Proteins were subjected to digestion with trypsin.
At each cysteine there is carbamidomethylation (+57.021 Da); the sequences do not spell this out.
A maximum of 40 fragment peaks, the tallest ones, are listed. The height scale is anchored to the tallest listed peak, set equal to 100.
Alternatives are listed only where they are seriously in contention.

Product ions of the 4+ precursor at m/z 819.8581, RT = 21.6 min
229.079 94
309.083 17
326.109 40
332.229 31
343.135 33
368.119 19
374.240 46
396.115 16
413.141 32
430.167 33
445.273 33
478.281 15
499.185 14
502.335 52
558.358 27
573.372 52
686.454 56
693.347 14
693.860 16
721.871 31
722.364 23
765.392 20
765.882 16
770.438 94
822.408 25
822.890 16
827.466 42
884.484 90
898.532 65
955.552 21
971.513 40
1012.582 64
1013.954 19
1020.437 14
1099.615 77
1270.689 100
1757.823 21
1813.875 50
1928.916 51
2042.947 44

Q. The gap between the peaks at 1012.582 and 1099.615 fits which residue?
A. Subtraction gives 87.033, which matches the residue mass of serine (S) (87.032).

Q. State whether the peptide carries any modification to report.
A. Yes, as follows: deamidation on N20.

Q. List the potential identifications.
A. NNNSSSSSNNNNNNGNNSGN[Deamidated]GNSGGPDLAGLGKK
Match confidence: 0.90
Alternatives: NNNSSSSSNNNNNNGNNSGNGN[Deamidated]SGGPDLAGLGKK (0.05)

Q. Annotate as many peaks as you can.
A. {"326.109": "b_3-NH3", "332.229": "y_3", "343.135": "b_3", "413.141": "b_4-NH3", "430.167": "b_4", "478.281": "y_10++", "499.185": "b_5-H2O", "502.335": "y_5", "573.372": "y_6", "686.454": "y_7", "693.347": "y_15++", "721.871": "y_16++", "765.392": "y_17++", "822.408": "y_18++", "898.532": "y_9", "955.552": "y_10", "1012.582": "y_11", "1099.615": "y_12", "1270.689": "y_14", "1757.823": "y_19", "1928.916": "y_21", "2042.947": "y_22"}

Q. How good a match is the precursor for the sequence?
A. m/z (calc) = 819.8578; error = +0.4 ppm.